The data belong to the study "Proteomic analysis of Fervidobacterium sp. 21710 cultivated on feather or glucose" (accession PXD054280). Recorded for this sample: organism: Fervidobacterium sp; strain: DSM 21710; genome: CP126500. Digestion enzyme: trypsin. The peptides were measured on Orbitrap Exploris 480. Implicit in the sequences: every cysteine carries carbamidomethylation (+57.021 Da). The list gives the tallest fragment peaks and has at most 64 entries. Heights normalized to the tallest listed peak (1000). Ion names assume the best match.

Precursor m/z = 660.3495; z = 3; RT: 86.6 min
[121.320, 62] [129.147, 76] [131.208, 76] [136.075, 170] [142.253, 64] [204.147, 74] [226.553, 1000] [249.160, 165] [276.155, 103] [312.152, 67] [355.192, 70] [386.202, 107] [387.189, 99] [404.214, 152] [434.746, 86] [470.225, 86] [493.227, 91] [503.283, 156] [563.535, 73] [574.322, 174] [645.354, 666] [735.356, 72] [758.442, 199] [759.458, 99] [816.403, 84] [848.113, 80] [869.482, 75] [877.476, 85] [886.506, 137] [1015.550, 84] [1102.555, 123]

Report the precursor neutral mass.
The m/z less the proton mass (1.00728), all multiplied by 3, is 1978.027 Da.

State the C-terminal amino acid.
K = lysine.

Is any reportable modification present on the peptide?
Modifications to report: none.

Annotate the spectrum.
ion	m/z
y2	276.155
y3	404.214
y4	503.283
y5	574.322
y6	645.354
y7	758.442
y8	886.506
y9	1015.550
y10	1102.555
b4	493.227
b8	877.476
y3-H2O	386.202
y3-NH3	387.189
y8-NH3	869.482
y8-H2O++	434.746
a2	249.160
Y immonium	136.075

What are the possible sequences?
IYDTLGTLSEQIAAVQEK
Confidence in the match: secure, 99%

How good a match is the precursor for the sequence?
The m/z should be 660.3492 in theory, so the error is +0.4 ppm.

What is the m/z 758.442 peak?
m/z 758.442 represents y7, namely the last 7 residues (IAAVQEK), charge 1+.

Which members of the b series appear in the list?
b4 and b8.